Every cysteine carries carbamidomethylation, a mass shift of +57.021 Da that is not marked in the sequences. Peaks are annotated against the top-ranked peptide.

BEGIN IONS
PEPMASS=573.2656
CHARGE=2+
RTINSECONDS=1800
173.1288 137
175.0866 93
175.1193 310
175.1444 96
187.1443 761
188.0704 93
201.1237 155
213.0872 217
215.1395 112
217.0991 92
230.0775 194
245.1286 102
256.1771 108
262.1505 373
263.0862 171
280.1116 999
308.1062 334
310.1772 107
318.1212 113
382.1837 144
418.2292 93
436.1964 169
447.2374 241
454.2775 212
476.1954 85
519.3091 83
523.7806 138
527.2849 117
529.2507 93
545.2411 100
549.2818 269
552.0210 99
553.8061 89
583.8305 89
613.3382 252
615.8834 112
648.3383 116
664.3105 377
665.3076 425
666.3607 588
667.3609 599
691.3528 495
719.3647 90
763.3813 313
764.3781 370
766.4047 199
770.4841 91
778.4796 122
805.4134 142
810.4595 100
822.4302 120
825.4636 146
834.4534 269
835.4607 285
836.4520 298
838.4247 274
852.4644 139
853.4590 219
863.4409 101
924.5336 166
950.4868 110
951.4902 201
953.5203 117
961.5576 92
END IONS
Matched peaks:
280.1116,a2
308.1062,b2
310.1772,y2
447.2374,y3
691.3528,y5
838.4247,y6
Peptide matches: {"CFFPFHYK": "tentative, 40%", "other": "tentative, 60%"}
Measured neutral mass: 1144.517 Da

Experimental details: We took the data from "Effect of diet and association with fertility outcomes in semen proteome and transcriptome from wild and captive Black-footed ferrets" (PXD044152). Sample organism: Mustela nigripes. The sample: material: semen (pooled by diet group); method: C18 nanoLC 60 min, Orbitrap Exploris 480, data-dependent acquisition. The proteins underwent trypsin digestion.